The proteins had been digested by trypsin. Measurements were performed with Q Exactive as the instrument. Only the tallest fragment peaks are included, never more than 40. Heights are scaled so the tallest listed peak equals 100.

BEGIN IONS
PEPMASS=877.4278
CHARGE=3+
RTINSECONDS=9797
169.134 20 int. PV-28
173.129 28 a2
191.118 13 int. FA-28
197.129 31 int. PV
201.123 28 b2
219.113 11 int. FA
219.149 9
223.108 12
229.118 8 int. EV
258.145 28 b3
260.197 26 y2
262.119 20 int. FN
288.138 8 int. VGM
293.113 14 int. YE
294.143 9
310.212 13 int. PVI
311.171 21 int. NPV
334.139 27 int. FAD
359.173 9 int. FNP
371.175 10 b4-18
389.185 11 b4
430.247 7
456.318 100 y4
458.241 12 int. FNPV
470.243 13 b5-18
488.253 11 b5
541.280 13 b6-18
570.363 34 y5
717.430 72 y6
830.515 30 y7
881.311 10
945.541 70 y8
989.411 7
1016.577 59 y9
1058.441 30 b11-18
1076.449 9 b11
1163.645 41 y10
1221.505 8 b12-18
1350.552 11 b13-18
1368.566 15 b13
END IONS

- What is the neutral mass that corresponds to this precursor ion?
  The neutral mass is 2629.262 Da, from (m/z − 1.00728) × 3.

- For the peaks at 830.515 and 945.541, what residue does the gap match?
  The gap is 115.026, which matches aspartate (D), residue mass 115.027.

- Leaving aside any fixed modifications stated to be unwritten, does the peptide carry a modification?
  No modification to report.

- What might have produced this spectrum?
  TVGMVAGDEESYEVFADIFNPVIK (prob. 99%)